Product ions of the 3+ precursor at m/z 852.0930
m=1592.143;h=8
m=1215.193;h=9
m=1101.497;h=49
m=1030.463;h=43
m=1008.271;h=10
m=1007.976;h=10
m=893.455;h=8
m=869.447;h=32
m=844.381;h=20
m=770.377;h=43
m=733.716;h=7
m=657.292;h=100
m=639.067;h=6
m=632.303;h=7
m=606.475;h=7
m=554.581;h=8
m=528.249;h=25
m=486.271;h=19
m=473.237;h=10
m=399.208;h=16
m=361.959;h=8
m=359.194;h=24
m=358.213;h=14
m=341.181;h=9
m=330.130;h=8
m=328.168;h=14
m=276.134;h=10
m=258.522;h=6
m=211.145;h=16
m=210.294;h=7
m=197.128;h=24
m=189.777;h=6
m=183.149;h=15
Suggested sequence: [Delta:H(2)C(2)]-IGMAEEIVPLFQVAWNDAANPDK
P(correct): 90%
Calculated monoisotopic mass: 2553.2574 Da
Intensity explained: 82%
Bonds covered: 12 of 22
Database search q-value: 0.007
Protein match: Acetyl-CoA carboxylase (ACC1, Q00955)
Protein positions: 1629-1651
Taxon: Saccharomyces cerevisiae
Measured neutral mass: 2553.257 Da
Ion assignments:
int(PL-CO)	183.149
b2	197.128
int(PL)	211.145
int(FQ)	276.134
b3	328.168
int(AEE)	330.130
y3-H2O	341.181
int(PLF)	358.213
y3	359.194
b4	399.208
y4	473.237
int(PLFQ)	486.271
b5	528.249
b6	657.292
b7	770.377
y8	844.381
b8	869.447
y9	1030.463
y10	1101.497

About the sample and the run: The sample derives from Saccharomyces cerevisiae. The sample: material: affinity pull-down eluate. Proteins were proteolysed with trypsin. The mass spectrometer used for acquisition was Orbitrap Fusion Lumos. Fragments with a clear isotope pattern were recalculated as singly charged ions.